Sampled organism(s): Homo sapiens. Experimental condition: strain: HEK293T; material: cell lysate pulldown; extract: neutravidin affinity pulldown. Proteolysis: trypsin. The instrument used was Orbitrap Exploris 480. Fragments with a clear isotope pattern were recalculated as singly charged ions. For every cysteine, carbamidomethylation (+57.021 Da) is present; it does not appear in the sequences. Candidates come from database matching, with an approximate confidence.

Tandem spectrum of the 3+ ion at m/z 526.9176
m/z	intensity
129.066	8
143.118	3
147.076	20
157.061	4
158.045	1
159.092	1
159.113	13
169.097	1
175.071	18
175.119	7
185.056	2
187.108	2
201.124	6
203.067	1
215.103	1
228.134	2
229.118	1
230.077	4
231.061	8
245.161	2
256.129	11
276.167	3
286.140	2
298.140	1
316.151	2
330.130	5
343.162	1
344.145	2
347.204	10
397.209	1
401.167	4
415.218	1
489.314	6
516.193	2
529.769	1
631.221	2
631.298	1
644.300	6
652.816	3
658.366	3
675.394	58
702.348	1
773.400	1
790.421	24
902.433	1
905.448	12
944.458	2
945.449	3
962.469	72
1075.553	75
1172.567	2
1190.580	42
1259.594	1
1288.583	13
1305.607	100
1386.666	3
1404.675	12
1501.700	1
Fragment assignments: no assignments
First choice: unassigned
Observed mass: 1577.731 Da